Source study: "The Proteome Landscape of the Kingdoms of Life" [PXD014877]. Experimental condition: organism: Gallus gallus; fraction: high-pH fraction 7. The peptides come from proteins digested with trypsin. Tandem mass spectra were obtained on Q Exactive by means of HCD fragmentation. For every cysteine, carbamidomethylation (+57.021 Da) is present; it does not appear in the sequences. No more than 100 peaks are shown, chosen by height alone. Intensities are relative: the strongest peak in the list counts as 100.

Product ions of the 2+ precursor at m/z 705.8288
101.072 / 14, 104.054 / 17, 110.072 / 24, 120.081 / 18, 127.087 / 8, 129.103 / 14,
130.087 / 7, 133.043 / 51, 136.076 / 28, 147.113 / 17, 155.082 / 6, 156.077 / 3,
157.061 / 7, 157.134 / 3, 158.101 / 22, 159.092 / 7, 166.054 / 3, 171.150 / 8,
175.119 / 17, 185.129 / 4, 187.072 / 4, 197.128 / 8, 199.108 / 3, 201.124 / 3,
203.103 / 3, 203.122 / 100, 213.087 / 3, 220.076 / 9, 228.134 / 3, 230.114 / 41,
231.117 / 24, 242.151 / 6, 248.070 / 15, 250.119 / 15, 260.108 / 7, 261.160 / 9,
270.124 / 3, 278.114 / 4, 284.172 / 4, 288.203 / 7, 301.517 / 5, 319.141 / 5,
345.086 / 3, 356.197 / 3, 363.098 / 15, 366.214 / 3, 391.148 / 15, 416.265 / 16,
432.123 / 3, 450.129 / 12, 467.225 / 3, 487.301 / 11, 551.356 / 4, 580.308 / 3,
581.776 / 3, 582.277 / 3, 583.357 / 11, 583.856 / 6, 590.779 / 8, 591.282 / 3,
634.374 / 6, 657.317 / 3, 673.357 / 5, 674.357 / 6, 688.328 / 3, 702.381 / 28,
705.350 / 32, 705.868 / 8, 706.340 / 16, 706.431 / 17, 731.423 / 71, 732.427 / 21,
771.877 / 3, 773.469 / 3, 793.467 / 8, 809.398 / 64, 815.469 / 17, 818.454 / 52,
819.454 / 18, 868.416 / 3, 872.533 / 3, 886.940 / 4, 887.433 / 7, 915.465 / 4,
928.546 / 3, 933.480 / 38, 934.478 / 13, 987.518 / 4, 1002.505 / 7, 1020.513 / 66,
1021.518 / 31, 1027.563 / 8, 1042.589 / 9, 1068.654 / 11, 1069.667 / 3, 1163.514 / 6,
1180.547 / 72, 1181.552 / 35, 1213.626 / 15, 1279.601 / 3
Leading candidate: MVCSDSPFAGALR
Confidence in the match: likely
Also possible: MVCSDSPFAGAIR (unlikely)
Neutral mass: 1409.643 Da
Ions assigned for the first candidate:
  175.119 y1
  288.203 y2
  416.265 y4
  487.301 y5
  634.374 y6
  731.423 y7
  366.214 y7++
  818.454 y8
  933.480 y9
  1020.513 y10
  1180.547 y11
  590.779 y11++
  391.148 b3
  915.465 y9-H2O
  1002.505 y10-H2O
  1163.514 y11-NH3
  581.776 y11-H2O++
  203.122 a2
  157.134 internal AL-CO
  185.129 internal AL
  220.076 internal CS-CO
  242.151 internal GAL
  248.070 internal CS
  260.108 internal VC
  345.086 internal CSD-H2O
  363.098 internal CSD
  450.129 internal CSDS
  104.054 imm(M)
  120.081 imm(F)
  133.043 imm(C(cam))
  582.277 y11-H2O++ 13C
  591.282 y11++ 13C
  732.427 y7 13C
  819.454 y8 13C
  934.478 y9 13C
  1021.518 y10 13C
  1181.552 y11 13C